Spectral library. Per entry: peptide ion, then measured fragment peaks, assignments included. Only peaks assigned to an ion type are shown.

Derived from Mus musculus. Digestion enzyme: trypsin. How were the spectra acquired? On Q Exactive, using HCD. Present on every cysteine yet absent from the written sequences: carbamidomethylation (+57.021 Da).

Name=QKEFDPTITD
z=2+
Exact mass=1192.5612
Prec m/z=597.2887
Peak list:
(134.045 12) y1;
(171.113 8) PT-CO internal;
(181.097 11) PT-H2O internal;
(187.144 8) TI-CO internal;
(199.107 9) PT internal;
(215.139 17) TI internal;
(217.082 22) y2-H2O;
(235.092 100) y2;
(239.150 10) b2-H2O;
(240.134 15) b2-NH3;
(257.160 3) b2;
(294.182 6) PTI-H2O internal;
(296.124 7) DPT-H2O internal;
(312.192 4) PTI internal;
(314.134 3) DPT internal;
(330.166 4) y3-H2O;
(348.176 4) y3;
(369.175 3) b3-NH3;
(386.203 4) b3;
(392.145 3) EFD internal;
(413.240 4) PTIT internal;
(414.697 6) b7-H2O 2+;
(515.264 3) b4-H2O;
(516.249 5) b4-NH3;
(528.268 5) y5-H2O;
(533.274 4) b4;
(546.277 5) y5;
(630.288 16) b5-H2O;
(631.273 24) b5-NH3;
(648.300 11) b5;
(828.387 30) b7-H2O;
(829.380 25) b7-NH3;
(846.398 16) b7;
(941.472 14) b8-H2O;
(942.462 17) b8-NH3;
(959.484 5) b8
END
Match confidence: very strong

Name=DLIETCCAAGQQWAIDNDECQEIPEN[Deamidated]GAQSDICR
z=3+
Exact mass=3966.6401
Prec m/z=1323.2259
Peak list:
(175.119 4) y1;
(199.107 4) PE-CO internal;
(201.123 3) a2;
(227.102 4) PE internal;
(229.118 5) b2;
(243.133 2) IE internal;
(258.107 3) QE internal;
(289.096 3) CQ internal;
(335.149 5) y2;
(342.129 3) PEN[Deamidated] internal;
(342.202 3) b3;
(371.192 3) QEI internal;
(392.105 2) CCA internal;
(418.138 7) ECQ internal;
(448.232 8) y3;
(471.244 2) b4;
(474.147 2) DNDE internal;
(531.223 2) CQEI internal;
(563.262 4) y4;
(624.270 17) y11 2+;
(650.292 10) y5;
(778.352 5) y6;
(849.385 3) y7;
(906.410 21) y8;
(963.388 3) b8;
(1016.413 2) b9-H2O;
(1021.436 19) y9;
(1034.430 5) b9;
(1132.457 2) y10-H2O;
(1150.475 5) y10;
(1219.514 2) b11;
(1229.517 4) y11-H2O;
(1230.519 5) y11-NH3;
(1247.533 100) y11;
(1489.650 3) y13;
(1516.633 2) b13-NH3;
(1533.650 3) b13;
(1586.656 2) b14-H2O;
(1604.686 2) b14;
(1605.684 2) b14 isotope
END
Match confidence: very strong

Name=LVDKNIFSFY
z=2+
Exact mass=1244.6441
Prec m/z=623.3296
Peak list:
(136.076 100) imm. Y;
(182.081 93) y1;
(185.165 83) a2;
(213.160 21) b2;
(277.155 5) b5-NH3 2+;
(329.149 51) y2;
(358.172 8) DKN internal;
(375.204 13) NIF internal;
(456.282 6) b4;
(462.237 6) NIFS internal;
(471.257 9) DKNI internal;
(552.316 9) b5-H2O;
(553.303 6) b5-NH3;
(570.325 17) b5;
(655.418 6) a6;
(683.409 18) b6;
(830.480 9) b7;
(899.493 18) b8-H2O;
(917.505 17) b8;
(1033.507 11) y8
END
Match confidence: very strong